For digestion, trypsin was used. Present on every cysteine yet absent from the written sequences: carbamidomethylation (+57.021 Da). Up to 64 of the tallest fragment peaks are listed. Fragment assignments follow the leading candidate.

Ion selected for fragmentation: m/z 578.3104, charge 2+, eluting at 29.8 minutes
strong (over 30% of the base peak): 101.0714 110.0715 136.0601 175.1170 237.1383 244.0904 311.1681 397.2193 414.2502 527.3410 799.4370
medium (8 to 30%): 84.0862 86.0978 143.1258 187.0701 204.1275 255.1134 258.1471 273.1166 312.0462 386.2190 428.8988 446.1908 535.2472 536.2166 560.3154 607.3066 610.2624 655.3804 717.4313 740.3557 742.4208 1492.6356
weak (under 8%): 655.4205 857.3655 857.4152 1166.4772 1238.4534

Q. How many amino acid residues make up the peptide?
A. The peptide has 12 residues.

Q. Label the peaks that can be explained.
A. 799.4370 [y8], 527.3410 [y5], 397.2193 [y4-NH3], 101.0714 [Imm-Q], 175.1170 [y1], 414.2502 [y4], 244.0904 [b3], 86.0978 [Imm-L/I], 187.0701 [b2], 258.1471 [int(IGS)], 273.1166 [int(GSQ)], 742.4208 [y7], 655.3804 [y6]

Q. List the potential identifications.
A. ADGIGSQLPAAR [confident]